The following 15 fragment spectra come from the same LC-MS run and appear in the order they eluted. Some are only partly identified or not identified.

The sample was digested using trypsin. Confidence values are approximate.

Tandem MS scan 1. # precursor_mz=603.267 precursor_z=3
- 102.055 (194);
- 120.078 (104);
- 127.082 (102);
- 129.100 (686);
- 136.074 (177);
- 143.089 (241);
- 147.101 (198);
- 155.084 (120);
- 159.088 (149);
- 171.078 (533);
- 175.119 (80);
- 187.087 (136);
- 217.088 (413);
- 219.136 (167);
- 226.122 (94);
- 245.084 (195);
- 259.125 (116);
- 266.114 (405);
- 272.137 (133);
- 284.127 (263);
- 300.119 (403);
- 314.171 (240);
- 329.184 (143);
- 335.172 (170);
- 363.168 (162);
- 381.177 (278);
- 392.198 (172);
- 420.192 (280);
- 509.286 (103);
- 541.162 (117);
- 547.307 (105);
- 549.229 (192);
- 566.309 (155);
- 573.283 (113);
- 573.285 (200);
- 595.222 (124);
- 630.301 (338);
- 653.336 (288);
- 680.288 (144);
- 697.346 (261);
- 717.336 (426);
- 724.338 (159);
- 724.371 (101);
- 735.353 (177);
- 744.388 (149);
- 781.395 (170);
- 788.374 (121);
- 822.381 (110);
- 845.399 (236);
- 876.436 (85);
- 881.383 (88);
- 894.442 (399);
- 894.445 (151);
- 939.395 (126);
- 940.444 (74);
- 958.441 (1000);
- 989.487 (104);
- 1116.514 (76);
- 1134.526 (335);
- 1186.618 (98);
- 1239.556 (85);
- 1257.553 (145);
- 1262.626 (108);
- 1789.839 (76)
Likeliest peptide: DEDWKPNTSGTSDVEK
Estimated confidence: likely
Next best: nothing close
Fragment assignments: 102.055 is immonium E, 259.125 is y2-17, 717.336 is y7-18, 735.353 is y7, 822.381 is y8, 1116.514 is y11-18, 1134.526 is y11, 1262.626 is y12

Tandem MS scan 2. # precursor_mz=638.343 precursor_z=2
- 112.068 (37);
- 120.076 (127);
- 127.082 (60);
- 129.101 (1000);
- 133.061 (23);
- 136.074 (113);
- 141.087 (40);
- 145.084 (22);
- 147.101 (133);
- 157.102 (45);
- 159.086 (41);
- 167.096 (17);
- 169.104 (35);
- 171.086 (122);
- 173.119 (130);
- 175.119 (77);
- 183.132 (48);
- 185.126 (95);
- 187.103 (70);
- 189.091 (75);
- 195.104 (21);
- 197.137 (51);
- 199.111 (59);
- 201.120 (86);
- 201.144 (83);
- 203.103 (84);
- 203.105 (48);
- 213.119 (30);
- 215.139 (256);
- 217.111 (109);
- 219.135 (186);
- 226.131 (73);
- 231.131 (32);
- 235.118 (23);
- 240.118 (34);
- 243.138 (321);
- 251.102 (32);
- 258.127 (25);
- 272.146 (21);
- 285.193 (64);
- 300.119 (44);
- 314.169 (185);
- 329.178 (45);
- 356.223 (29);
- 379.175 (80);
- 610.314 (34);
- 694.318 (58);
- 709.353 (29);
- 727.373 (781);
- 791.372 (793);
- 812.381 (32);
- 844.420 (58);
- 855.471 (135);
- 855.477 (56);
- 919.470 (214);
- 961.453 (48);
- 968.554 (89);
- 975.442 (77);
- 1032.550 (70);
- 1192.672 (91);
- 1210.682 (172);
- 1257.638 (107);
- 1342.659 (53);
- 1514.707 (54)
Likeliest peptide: EIIKPSIDGM(ox)R with an M+1 precursor
Estimated confidence: confident
Next best: nothing close
Formula: C54H95N15O18S
Fragment assignments: 175.119 is y1, 215.139 is a2, 379.175 is y3, 694.318 is y6, 727.373 is y7-64, 791.372 is y7, 855.471 is y8-64, 919.470 is y8, 968.554 is y9-64, 1032.550 is y9

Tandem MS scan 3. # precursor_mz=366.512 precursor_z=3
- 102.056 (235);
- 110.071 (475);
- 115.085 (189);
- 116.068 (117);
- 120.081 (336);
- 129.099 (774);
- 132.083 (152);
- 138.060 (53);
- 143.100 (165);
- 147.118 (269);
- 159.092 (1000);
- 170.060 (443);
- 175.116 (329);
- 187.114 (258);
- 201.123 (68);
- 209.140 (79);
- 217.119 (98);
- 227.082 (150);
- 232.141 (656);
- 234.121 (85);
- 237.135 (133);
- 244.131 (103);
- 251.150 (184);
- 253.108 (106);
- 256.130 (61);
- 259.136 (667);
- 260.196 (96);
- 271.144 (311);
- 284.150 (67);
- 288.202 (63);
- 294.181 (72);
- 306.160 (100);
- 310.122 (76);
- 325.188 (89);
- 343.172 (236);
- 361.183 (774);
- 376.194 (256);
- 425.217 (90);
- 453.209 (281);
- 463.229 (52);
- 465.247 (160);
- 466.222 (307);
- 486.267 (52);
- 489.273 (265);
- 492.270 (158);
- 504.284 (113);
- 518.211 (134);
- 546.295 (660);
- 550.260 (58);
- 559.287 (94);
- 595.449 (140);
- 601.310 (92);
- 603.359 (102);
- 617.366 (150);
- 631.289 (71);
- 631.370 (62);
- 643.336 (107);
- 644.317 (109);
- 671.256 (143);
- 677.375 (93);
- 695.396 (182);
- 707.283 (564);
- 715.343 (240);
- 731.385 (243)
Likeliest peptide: DTHVPWEGR with an M+1 precursor
Estimated confidence: confident
Next best: nothing close
Formula: C48H69N15O15
Fragment assignments: 102.056 is immonium E, 110.071 is immonium H, 159.092 is immonium W, 175.116 is y1, 232.141 is y2, 343.172 is y3-18, 361.183 is y3, 425.217 is a4, 453.209 is b4, 550.260 is b5, 644.317 is y5

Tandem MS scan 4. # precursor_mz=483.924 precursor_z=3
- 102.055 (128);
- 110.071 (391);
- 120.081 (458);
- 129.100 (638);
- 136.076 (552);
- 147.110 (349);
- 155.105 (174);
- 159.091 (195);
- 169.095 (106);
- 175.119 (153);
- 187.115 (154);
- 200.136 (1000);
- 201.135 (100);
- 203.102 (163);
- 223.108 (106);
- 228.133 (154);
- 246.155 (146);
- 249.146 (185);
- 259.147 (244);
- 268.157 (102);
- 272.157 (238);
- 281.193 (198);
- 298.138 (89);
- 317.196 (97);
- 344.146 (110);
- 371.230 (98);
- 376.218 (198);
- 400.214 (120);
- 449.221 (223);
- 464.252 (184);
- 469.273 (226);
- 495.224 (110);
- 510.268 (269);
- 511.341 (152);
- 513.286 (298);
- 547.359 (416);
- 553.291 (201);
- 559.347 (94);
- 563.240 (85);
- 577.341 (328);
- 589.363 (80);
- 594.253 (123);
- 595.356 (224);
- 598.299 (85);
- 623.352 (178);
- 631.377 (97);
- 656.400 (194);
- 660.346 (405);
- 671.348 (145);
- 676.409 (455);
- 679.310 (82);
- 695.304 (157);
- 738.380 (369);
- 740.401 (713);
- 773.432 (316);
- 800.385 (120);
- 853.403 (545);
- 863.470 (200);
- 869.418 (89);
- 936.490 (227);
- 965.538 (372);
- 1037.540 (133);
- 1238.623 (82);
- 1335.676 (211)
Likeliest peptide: LPSNTYIFHAGTK with an M+1 precursor
Estimated confidence: confident
Next best: nothing close
Formula: C67H101N17O19
Fragment assignments: 110.071 is immonium H, 120.081 is immonium F, 136.076 is immonium Y, 147.110 is y1, 376.218 is y4, 510.268 is y9-18(2+), 513.286 is y5, 660.346 is y6, 773.432 is y7, 936.490 is b8, 1037.540 is y9, 1238.623 is y11, 1335.676 is y12

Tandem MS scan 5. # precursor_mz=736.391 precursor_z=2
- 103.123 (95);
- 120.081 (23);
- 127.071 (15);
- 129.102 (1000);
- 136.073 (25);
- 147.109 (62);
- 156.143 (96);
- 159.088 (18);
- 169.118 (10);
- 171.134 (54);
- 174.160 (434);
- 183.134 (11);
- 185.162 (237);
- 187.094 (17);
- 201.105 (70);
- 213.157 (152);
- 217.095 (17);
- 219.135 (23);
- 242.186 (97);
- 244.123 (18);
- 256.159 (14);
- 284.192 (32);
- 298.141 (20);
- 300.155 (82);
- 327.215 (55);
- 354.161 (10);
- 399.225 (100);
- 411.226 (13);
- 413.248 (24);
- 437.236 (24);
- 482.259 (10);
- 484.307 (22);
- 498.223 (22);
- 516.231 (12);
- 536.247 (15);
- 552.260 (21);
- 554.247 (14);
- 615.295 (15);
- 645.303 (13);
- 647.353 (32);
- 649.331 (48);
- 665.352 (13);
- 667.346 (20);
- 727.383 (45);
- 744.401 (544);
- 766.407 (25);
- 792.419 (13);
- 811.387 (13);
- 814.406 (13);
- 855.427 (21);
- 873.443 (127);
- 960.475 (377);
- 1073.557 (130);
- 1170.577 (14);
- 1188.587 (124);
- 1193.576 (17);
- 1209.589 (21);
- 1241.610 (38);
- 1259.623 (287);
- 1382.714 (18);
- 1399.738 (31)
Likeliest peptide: VIADLSEPSASINR
Estimated confidence: confident
Next best: nothing close
Formula: C62H106N18O23
Fragment assignments: 185.162 is a2, 213.157 is b2, 300.155 is int(IAD), 399.225 is b4, 647.353 is y6, 727.383 is parent-18(2+), 744.401 is y7, 855.427 is y8-18, 873.443 is y8, 960.475 is y9, 1073.557 is y10, 1170.577 is y11-18, 1188.587 is y11, 1241.610 is y12-18, 1259.623 is y12

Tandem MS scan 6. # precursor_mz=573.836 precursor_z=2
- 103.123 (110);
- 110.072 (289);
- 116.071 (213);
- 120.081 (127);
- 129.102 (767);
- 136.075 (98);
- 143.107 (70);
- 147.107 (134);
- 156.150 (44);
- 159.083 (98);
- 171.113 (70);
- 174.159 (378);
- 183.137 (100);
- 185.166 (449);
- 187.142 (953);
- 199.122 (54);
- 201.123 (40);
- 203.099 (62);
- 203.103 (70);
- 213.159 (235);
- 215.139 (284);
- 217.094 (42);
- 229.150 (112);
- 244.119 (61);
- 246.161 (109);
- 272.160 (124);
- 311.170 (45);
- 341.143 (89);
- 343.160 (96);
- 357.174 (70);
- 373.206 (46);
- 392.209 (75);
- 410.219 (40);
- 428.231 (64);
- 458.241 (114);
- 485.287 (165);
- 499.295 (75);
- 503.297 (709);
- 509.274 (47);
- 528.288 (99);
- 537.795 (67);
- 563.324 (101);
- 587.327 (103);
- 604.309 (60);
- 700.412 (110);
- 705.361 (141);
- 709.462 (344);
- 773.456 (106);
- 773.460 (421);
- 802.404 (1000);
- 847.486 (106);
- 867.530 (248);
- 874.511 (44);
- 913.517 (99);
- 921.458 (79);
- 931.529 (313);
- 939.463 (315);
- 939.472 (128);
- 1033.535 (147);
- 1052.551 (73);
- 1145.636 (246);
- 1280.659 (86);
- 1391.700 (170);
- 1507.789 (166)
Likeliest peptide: TLGTPIGM(ox)LVK with an M+1 precursor
Estimated confidence: likely
Next best: nothing close
Fragment assignments: 129.102 is y1-18, 187.142 is a2, 215.139 is b2, 272.160 is b3, 373.206 is b4, 528.288 is int(PIGM(ox)L), 563.324 is y5, 709.462 is y7-64, 773.460 is y7, 867.530 is y9-64, 874.511 is y8, 913.517 is y9-18, 931.529 is y9

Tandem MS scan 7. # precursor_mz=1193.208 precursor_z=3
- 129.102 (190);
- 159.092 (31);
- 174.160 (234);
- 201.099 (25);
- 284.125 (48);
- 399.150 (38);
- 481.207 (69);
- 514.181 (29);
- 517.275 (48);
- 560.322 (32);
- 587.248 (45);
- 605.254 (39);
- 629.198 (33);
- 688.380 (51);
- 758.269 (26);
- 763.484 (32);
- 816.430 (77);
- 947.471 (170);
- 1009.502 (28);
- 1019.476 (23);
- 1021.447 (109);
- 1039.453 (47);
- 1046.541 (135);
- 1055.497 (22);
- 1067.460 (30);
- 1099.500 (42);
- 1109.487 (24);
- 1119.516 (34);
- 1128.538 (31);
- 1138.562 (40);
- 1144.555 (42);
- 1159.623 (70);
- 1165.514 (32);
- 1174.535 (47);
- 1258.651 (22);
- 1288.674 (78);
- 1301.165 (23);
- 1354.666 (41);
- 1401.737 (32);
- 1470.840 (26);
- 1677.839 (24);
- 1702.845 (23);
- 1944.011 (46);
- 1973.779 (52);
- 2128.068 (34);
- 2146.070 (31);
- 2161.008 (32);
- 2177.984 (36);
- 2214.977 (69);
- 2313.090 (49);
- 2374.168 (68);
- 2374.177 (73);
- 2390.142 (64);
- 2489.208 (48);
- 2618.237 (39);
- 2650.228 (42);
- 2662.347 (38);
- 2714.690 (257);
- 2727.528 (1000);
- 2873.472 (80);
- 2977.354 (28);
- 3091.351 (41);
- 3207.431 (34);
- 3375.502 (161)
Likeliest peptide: EAPADDDDEEVDESDLKADDIEIVMQQANVTR with an M+2 precursor
Estimated confidence: confident
Next best: nothing close
Formula: C145H231N39O64S
Fragment assignments: 284.125 is int(PAD), 399.150 is int(PADD), 514.181 is int(PADDD), 560.322 is y5, 688.380 is y6, 816.430 is y7, 947.471 is y8, 1046.541 is y9, 1159.623 is y10, 1288.674 is y11, 1401.737 is y12, 1702.845 is y15, 1944.011 is y17, 2128.068 is y19-18, 2146.070 is y19, 2390.142 is y21, 2489.208 is y22, 2618.237 is y23, 2977.354 is y26, 3207.431 is y28, 3375.502 is y30

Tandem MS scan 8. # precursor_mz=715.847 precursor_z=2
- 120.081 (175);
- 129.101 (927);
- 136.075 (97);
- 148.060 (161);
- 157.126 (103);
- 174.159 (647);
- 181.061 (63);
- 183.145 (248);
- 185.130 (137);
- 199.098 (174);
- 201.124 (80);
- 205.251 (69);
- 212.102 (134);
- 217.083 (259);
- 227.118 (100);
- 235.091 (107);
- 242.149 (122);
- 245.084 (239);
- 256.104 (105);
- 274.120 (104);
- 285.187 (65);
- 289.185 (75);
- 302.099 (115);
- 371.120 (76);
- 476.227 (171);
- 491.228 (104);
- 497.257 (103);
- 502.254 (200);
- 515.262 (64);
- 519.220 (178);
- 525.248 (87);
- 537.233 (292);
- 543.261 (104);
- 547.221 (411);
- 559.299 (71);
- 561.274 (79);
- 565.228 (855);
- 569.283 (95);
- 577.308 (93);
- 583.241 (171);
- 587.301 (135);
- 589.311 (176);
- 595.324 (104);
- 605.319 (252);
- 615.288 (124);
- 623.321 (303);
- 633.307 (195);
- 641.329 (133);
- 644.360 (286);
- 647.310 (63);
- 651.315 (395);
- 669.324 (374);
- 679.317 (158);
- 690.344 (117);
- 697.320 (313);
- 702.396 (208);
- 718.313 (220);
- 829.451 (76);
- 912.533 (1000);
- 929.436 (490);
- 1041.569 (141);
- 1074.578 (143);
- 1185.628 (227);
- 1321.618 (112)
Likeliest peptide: DEGSEPILIWDR with an M+1 precursor
Estimated confidence: probable
Next best: nothing close
Formula: C63H96N16O22
Fragment assignments: 217.083 is a2, 302.099 is b3, 371.120 is b4-18, 476.227 is y3, 589.311 is y4, 702.396 is y5, 912.533 is y7, 1041.569 is y8, 1185.628 is y10

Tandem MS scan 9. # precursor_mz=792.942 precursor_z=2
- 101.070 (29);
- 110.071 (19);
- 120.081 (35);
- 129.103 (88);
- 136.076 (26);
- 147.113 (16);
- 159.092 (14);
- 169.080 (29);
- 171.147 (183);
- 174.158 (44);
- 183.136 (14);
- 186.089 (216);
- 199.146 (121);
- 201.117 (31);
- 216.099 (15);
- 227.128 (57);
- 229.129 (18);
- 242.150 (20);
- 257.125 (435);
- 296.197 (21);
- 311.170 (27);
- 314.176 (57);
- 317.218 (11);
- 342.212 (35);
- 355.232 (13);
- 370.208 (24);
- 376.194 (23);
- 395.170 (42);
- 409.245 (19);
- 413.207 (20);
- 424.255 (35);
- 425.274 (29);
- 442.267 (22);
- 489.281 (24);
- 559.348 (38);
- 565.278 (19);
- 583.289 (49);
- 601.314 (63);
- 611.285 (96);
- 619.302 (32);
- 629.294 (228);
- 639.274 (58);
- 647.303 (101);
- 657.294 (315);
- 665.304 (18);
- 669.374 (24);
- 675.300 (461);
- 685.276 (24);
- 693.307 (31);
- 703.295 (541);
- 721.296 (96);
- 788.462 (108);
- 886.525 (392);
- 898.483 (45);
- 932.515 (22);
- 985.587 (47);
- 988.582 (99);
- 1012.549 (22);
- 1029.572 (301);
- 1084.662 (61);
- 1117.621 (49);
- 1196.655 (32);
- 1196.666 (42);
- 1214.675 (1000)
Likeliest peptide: ANALPETVSVLINSR with an M+1 precursor
Estimated confidence: confident
Next best: nothing close
Formula: C68H118N20O23
Fragment assignments: 186.089 is b2, 229.129 is a3, 257.125 is b3, 342.212 is a4, 370.208 is b4, 376.194 is y3, 489.281 is y4, 788.462 is y7, 988.582 is y9, 1117.621 is y10, 1196.666 is y11-18, 1214.675 is y11

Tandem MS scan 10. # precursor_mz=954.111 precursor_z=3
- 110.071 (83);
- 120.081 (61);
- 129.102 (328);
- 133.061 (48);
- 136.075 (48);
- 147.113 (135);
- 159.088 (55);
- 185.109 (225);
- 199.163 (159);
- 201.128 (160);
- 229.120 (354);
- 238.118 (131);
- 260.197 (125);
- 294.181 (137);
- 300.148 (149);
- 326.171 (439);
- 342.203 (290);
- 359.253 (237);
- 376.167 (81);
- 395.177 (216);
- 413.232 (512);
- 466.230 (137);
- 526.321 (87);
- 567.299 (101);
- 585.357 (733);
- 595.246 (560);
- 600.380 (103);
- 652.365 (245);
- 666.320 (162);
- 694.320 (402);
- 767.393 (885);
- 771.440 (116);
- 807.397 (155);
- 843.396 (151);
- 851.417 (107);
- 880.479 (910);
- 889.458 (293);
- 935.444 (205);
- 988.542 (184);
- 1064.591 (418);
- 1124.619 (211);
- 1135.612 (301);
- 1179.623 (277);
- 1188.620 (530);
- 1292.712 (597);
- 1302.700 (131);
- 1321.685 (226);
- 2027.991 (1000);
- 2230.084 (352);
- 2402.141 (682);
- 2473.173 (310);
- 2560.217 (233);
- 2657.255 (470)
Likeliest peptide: SDPSAGDTTPDNAATHWFVSSDAIAGLR with an M+1 precursor
Estimated confidence: probable
Next best: nothing close
Formula: C122H183N35O45
Fragment assignments: 110.071 is immonium H, 120.081 is immonium F, 600.380 is y6, 807.397 is y15-17(2+), 988.542 is y10, 1135.612 is y11, 1321.685 is y12, 2027.991 is y19, 2230.084 is y21, 2402.141 is y23, 2473.173 is y24, 2560.217 is y25, 2657.255 is y26

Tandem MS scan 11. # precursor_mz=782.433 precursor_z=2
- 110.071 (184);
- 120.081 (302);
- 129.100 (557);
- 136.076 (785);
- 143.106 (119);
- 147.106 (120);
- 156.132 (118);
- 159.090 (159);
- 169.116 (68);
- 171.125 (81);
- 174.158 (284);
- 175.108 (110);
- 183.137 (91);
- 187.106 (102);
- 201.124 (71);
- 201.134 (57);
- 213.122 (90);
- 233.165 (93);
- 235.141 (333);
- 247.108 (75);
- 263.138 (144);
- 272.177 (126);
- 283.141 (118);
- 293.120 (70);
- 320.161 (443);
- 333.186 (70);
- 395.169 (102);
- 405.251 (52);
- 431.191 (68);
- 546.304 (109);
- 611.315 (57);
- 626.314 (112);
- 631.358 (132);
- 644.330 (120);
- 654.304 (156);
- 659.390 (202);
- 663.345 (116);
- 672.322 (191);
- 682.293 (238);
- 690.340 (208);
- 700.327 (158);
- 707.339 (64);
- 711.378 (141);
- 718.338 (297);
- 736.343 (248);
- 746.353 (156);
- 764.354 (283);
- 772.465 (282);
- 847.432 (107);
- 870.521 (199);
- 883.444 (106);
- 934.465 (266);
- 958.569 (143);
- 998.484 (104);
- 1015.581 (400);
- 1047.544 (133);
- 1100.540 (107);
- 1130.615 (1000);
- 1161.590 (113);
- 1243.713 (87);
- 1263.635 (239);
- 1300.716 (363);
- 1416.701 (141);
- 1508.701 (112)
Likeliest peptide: VYGLN(deam)GSVLLNVSAR with an M+1 precursor
Estimated confidence: probable
Next best: nothing close
Formula: C69H115N19O22
Fragment assignments: 136.076 is immonium Y, 235.141 is a2, 263.138 is b2, 320.161 is b3, 333.186 is y3, 546.304 is y5, 659.390 is y6, 772.465 is y7, 958.569 is y9, 1015.581 is y10, 1130.615 is y11, 1243.713 is y12, 1300.716 is y13

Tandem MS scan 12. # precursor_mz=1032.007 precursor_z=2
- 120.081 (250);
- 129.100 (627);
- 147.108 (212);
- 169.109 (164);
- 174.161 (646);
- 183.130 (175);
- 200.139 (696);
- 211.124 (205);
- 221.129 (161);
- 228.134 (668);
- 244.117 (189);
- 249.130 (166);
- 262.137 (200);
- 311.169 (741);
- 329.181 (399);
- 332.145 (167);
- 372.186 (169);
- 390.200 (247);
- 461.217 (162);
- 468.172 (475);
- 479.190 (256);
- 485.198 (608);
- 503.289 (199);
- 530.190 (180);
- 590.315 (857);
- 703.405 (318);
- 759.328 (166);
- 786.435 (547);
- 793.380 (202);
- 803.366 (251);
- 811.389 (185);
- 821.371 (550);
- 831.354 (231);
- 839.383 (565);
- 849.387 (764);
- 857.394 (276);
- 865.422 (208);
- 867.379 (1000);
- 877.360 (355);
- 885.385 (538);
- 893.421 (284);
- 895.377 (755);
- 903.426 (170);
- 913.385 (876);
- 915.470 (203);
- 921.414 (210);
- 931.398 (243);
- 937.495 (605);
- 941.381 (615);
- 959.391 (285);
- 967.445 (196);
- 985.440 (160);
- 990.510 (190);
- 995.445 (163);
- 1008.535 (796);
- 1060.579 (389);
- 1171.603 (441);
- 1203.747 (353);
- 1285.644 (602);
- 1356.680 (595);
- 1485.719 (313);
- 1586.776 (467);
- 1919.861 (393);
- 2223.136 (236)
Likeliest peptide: NLTFTEANYASFISLQDK with an M+1 precursor
Estimated confidence: confident
Next best: nothing close
Formula: C93H140N22O31
Fragment assignments: 120.081 is immonium F, 200.139 is a2, 228.134 is b2, 262.137 is y2, 311.169 is b3-18, 329.181 is b3, 372.186 is y3-18, 390.200 is y3, 503.289 is y4, 590.315 is y5, 703.405 is y6, 937.495 is y8, 1008.535 is y9, 1171.603 is y10, 1285.644 is y11, 1356.680 is y12, 1485.719 is y13, 1586.776 is y14

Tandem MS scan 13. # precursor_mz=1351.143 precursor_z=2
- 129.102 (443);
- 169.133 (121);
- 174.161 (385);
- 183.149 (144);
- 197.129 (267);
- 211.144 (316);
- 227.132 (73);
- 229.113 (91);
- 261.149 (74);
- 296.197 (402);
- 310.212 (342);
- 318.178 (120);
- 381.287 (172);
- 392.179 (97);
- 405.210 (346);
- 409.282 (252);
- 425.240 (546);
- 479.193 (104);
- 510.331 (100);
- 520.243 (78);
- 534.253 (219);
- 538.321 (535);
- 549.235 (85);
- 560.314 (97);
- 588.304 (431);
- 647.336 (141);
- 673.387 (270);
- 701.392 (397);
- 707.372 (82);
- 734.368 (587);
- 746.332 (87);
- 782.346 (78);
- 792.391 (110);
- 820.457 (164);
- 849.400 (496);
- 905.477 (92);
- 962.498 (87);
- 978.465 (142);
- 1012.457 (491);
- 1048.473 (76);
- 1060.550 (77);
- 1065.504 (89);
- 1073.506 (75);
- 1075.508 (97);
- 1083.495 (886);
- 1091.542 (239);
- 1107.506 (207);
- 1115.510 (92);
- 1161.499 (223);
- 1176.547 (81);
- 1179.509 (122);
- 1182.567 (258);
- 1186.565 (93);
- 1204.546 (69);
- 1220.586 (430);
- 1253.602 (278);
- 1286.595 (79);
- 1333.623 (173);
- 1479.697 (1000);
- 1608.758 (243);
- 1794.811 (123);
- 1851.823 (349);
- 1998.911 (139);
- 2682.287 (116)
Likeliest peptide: IPVVEYFGGEEPEAVAYDSLESGNK with an M+2 precursor
Estimated confidence: confident
Next best: nothing close
Formula: C121H179N27O43
Fragment assignments: 129.102 is y1-18, 169.133 is int(PV-28), 183.149 is a2, 197.129 is int(PV), 211.144 is b2, 296.197 is int(PVV), 310.212 is b3, 318.178 is y3, 381.287 is a4, 392.179 is int(VEY), 405.210 is y4, 409.282 is b4, 425.240 is int(PVVE), 510.331 is a5, 534.253 is y5, 538.321 is b5, 588.304 is int(PVVEY), 647.336 is y6, 701.392 is b6, 734.368 is y7, 849.400 is y8, 905.477 is b8, 962.498 is b9, 1012.457 is y9, 1083.495 is y10, 1091.542 is b10, 1182.567 is y11, 1220.586 is b11, 1253.602 is y12, 1479.697 is y14, 1794.811 is y17, 1851.823 is y18, 1998.911 is y19

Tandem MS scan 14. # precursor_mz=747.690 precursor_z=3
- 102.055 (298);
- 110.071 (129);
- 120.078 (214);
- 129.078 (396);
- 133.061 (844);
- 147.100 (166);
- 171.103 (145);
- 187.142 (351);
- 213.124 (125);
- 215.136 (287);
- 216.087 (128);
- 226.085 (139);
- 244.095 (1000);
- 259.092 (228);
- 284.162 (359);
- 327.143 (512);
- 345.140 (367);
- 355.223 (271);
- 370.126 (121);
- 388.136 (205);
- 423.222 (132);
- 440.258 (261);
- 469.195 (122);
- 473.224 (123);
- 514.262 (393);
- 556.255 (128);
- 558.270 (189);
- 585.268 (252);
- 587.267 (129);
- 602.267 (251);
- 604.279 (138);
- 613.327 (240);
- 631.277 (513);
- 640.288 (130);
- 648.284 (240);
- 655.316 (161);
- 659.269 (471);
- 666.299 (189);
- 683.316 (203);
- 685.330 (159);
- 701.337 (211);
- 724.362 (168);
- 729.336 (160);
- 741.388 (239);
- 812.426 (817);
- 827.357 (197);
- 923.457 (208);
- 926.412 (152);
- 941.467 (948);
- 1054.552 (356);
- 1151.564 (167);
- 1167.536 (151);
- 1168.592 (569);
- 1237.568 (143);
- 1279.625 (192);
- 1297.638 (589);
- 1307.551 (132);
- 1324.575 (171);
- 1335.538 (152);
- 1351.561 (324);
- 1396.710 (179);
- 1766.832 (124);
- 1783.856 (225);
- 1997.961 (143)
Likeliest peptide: N(deam)QTLEEEVENLEAQVTEHK
Estimated confidence: likely
Next best: NQ(deam)TLEEEVENLEAQVTEHK, unlikely
Fragment assignments for the first candidate: 102.055 is immonium E, 110.071 is immonium H, 226.085 is b2-18, 244.095 is b2, 259.092 is int(EE), 345.140 is b3, 370.126 is int(EEE-18), 388.136 is int(EEE), 473.224 is int(TLEE), 514.262 is y4, 587.267 is b5, 613.327 is y5, 724.362 is y6-17, 741.388 is y6, 812.426 is y7, 923.457 is y8-18, 926.412 is b8-18, 941.467 is y8, 1054.552 is y9, 1151.564 is y10-17, 1168.592 is y10, 1279.625 is y11-18, 1297.638 is y11, 1396.710 is y12, 1783.856 is y15, 1997.961 is y17

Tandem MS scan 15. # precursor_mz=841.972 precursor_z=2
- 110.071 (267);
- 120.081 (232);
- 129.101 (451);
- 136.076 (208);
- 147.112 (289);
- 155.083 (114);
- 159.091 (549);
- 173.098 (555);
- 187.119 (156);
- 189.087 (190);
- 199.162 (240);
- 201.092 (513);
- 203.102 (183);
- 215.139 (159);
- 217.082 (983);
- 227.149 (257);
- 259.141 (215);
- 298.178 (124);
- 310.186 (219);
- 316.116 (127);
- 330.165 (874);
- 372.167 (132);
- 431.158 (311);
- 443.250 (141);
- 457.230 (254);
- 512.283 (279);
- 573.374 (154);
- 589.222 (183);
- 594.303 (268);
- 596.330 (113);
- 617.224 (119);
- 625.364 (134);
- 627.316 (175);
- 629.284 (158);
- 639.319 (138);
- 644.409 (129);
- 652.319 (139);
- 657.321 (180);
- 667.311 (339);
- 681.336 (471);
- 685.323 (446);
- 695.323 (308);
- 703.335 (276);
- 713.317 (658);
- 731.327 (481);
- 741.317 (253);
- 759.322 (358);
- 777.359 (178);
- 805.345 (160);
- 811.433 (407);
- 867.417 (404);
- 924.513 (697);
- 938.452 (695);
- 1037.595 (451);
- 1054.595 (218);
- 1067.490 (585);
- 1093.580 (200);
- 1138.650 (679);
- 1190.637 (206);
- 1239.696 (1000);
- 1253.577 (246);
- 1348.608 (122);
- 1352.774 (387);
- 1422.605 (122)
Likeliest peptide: SEILTTLIDALHEVK with an M+1 precursor
Estimated confidence: confident
Next best: nothing close
Formula: C75H128N18O25
Fragment assignments: 110.071 is immonium H, 129.101 is y1-18, 147.112 is y1, 189.087 is a2, 217.082 is b2, 330.165 is b3, 443.250 is b4, 512.283 is y4, 625.364 is y5, 811.433 is y7, 924.513 is y8, 1037.595 is y9, 1138.650 is y10, 1239.696 is y11, 1352.774 is y12